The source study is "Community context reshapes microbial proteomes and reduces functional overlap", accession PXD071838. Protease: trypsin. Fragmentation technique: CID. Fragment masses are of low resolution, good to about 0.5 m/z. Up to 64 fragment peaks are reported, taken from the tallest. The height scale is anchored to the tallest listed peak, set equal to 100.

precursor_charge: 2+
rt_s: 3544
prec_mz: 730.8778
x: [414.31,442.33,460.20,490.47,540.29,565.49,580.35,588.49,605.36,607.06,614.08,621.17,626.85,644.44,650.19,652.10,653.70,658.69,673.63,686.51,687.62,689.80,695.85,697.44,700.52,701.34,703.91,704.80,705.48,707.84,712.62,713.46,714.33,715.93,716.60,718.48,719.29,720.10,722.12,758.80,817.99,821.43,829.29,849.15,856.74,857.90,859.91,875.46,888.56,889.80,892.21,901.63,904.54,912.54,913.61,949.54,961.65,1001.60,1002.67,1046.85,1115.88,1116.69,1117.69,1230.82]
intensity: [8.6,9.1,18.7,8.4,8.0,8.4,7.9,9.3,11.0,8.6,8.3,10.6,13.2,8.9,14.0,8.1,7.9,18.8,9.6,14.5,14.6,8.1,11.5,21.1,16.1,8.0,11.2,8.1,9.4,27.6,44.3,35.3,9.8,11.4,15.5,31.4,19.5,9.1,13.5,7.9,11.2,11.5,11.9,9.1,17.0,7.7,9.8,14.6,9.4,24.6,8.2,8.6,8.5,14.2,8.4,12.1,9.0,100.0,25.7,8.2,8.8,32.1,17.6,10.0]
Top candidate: SGSIDPSVIDTLEK
Probability: 0.99
Chemical formula: C62H105N15O25 | Bond coverage: 8 of 13 | Precursor neutral mass: 1459.741 Da | Residues whose order the peaks leave open: G2-I4, T11-K14
Peaks accounted for: b5-H2O (442.33) | b5 (460.20) | y4 (490.47) | y5 (605.36) | b7 (644.44) | y13^2 (687.62) | y6 (718.48) | p-H2O^2 (722.12) | y8 (904.54) | y9 (1001.60) | y9 iso1 (1002.67) | y10 (1116.69) | y10 iso1 (1117.69)